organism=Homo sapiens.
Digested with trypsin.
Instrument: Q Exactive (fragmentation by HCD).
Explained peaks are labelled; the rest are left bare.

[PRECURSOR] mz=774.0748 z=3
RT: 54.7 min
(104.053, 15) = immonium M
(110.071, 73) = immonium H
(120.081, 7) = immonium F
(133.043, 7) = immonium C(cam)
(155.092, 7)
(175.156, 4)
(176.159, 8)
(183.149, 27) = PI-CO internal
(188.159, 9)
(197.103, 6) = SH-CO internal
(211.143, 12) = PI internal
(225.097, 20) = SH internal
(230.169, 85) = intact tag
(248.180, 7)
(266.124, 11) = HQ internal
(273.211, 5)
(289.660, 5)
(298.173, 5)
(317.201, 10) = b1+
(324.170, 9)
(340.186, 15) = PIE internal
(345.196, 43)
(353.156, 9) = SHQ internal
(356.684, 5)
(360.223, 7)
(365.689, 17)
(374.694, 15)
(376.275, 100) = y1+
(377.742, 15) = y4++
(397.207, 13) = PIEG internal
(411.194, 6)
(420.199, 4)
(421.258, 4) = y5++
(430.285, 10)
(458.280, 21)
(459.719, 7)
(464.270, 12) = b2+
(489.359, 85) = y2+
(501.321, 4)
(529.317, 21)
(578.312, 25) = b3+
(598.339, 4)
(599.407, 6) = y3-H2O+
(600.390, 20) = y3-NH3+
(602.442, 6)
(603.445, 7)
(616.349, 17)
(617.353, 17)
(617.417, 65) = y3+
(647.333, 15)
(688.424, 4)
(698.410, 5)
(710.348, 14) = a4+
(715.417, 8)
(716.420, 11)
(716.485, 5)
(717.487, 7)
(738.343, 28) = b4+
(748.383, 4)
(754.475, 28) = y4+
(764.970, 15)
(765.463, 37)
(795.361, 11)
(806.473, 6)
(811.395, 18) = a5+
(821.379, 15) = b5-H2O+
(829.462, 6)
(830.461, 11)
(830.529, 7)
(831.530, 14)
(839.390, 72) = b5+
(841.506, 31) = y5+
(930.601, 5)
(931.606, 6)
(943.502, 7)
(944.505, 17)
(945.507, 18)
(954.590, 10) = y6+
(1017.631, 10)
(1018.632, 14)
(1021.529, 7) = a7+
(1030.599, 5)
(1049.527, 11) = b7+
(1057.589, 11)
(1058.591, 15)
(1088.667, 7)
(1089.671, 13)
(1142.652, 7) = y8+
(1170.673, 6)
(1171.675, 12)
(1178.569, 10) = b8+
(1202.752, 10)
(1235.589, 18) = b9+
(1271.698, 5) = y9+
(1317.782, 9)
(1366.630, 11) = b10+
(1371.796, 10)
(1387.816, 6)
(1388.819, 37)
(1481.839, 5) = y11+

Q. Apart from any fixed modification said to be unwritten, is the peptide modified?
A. Yes. Modification(s): a TMT 6/10/11-plex tag on the N-terminus, carbamidomethylation on C4 and a TMT 6/10/11-plex tag on K16.

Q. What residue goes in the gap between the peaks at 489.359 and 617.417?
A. The observed gap, 128.058, agrees with the residue mass of glutamine (Q), 128.059.

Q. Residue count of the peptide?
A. Residues: 16.

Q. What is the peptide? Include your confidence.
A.
#1 [TMT6plex]-SFNC[Carbamidomethyl]TPIEGMLSHQLK[TMT6plex] - secure

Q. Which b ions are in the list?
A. b1, b2, b3, b4, b5, b7, b8, b9 and b10.